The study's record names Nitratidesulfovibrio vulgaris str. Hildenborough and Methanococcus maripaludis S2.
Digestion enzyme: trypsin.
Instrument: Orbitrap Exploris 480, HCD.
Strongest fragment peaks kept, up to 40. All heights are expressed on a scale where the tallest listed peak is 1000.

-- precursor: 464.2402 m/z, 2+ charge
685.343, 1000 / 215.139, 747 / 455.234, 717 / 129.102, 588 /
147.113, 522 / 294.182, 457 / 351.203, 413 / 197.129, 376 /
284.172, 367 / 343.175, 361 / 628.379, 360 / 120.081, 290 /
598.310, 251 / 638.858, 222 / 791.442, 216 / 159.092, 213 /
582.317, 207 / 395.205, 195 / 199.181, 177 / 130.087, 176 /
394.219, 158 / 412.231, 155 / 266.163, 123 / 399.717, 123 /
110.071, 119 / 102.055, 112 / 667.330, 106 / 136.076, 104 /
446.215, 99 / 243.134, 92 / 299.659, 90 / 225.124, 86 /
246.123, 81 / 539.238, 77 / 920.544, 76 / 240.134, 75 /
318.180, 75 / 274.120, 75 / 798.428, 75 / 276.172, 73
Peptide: ELSWQHK, high, 99%
Chemical formula: C42H62N12O12 | Monoisotopic mass: 926.4610 Da | Mass error: +5.2 ppm | Explained intensity: 67% | Backbone bonds with an ion: 6 of 6 | From protein: tRNA carboxymethyluridine synthase (hat, Q6LWX7) | Position in protein: 483-489 | Organism: Methanococcus maripaludis | Observed mass: 926.466 Da | Residues the ladder does not order: none
Identified fragments: 147.113: y1, 284.172: y2, 412.231: y3, 598.310: y4, 299.659: y4²⁺, 685.343: y5, 343.175: y5²⁺, 798.428: y6, 399.717: y6²⁺, 243.134: b2, 129.102: y1-H2O, 130.087: y1-NH3, 266.163: y2-H2O, 394.219: y3-H2O, 395.205: y3-NH3, 667.330: y5-H2O, 225.124: b2-H2O, 102.055: a1, 215.139: a2, 455.234: precursor-H2O²⁺, 246.123: int SW-CO, 274.120: int SW, 539.238: int SWQH, 110.071: immonium H, 159.092: immonium W